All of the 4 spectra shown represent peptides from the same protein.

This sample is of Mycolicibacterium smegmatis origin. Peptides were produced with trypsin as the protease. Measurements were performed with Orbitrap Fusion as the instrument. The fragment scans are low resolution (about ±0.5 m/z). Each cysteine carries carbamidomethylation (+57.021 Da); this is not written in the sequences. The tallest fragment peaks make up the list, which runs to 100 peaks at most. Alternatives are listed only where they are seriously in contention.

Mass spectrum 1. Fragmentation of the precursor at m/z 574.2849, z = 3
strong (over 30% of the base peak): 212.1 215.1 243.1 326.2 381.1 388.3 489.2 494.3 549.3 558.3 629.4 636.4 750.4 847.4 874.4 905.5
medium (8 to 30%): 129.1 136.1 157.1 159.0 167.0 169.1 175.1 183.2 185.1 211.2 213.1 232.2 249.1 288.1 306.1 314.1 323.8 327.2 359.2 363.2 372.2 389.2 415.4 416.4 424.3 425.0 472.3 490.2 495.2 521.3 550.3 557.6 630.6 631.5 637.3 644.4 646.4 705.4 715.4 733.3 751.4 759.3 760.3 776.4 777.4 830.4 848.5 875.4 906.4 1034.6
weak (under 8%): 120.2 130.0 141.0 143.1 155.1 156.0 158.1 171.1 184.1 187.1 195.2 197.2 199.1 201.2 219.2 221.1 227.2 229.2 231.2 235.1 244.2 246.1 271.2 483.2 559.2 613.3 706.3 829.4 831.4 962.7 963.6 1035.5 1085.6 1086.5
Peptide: DQHPAPLDPNFTGVGR
Confidence in the match: very high
What each peak is:
388.3 y4
489.2 y5
636.4 y6
381.1 b3
549.3 b5
750.4 y7
874.4 b8
847.4 y8
215.1 y2-NH3
830.4 y8-NH3
175.1 y1
637.3 y6 M+1
424.3 y8++
490.2 y5 M+1
363.2 b3-H2O
232.2 y2
751.4 y7 M+1
875.4 b8 M+1
759.3 b7
550.3 b5 M+1
323.8 b6++
733.3 y7-NH3
389.2 y4 M+1
848.5 y8 M+1
760.3 b7 M+1
157.1 y1-H2O
646.4 b6
120.2 immonium F
831.4 y8-NH3 M+1
613.3 y12-H2O++
244.2 b2
1085.6 b10
829.4 y8-H2O

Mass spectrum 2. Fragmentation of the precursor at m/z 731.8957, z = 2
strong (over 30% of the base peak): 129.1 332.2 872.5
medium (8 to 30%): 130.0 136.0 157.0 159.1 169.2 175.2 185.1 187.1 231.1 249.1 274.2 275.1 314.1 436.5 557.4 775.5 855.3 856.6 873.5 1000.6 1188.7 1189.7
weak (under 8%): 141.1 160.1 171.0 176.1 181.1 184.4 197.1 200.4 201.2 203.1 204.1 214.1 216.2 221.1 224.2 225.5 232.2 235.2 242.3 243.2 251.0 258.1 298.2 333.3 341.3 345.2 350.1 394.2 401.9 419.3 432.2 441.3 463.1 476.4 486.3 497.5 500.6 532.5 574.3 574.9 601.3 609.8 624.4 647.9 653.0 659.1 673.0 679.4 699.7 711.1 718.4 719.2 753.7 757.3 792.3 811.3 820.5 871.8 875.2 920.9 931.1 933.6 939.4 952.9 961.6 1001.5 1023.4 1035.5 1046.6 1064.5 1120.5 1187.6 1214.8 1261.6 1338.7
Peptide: FTTIKPGPYPWR
Confidence in the match: very high
What each peak is:
872.5 y7
332.2 b3-H2O
873.5 y7 M+1
1000.6 y8
159.1 immonium W
231.1 b2-H2O
136.0 immonium Y
249.1 b2
775.5 y6
175.2 y1
157.0 y1-H2O
557.4 y9++
441.3 y3-NH3
1001.5 y8 M+1
1214.8 y10
718.4 y5
221.1 a2
574.3 b5-NH3

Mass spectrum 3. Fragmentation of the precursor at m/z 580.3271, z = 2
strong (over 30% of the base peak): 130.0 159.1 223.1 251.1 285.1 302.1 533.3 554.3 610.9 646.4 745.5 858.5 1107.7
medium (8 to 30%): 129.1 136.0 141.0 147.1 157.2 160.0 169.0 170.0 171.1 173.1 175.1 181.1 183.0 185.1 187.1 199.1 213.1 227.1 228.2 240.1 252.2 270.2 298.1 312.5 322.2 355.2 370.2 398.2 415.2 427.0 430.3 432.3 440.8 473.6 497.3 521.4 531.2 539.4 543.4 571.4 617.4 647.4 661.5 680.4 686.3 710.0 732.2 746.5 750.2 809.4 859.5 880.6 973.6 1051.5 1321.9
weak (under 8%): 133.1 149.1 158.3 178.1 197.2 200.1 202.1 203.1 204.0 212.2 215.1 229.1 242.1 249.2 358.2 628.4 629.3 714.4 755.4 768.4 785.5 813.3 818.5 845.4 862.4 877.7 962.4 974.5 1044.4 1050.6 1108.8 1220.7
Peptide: WDIVLTGSLR
Confidence in the match: very high
What each peak is:
745.5 y7
646.4 y6
302.1 b2
533.3 y5
858.5 y8
432.3 y4
746.5 y7 M+1
175.1 y1
859.5 y8 M+1
270.2 y2-H2O
157.2 y1-H2O
973.6 y9
415.2 b3
647.4 y6 M+1
571.4 prec-H2O++
358.2 y3-NH3
974.5 y9 M+1
629.3 y6-NH3
628.4 y6-H2O
785.5 b7

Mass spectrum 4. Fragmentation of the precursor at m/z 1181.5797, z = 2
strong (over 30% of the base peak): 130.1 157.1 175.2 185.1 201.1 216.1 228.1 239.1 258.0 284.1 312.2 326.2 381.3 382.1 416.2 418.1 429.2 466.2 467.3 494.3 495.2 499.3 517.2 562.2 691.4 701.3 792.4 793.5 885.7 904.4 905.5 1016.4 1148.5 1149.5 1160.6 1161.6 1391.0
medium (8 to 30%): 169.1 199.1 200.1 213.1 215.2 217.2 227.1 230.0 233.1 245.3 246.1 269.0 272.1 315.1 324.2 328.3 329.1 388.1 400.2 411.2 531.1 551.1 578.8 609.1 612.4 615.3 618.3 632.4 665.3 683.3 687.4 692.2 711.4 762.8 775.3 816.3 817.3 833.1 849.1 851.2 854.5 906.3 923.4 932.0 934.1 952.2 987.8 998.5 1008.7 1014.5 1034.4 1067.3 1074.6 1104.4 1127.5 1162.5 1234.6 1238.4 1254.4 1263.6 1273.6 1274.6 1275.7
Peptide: ALVSQSDISAEINEITESYHR
Confidence in the match: very high
What each peak is:
185.1 b2
1148.5 y9
792.4 y6
157.1 a2 or y1-H2O
284.1 b3
175.2 y1
905.5 y7
499.3 b5
691.4 y5
793.5 y6 M+1
562.2 y4
312.2 y2
701.3 b7
1149.5 y9 M+1
906.3 y7 M+1
775.3 y6-NH3
1034.4 y8
692.2 y5 M+1
683.3 b7-H2O

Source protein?
Protocatechuate 3,4-dioxygenase, beta subunit (pcaH, A0QVK0).

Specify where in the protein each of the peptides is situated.
ALVSQSDISAEINEITESYHR (2-22), DQHPAPLDPNFTGVGR (124-139), FTTIKPGPYPWR (150-161), WDIVLTGSLR (234-243).

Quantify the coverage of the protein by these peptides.
A total of 59 of 248 residues (24%).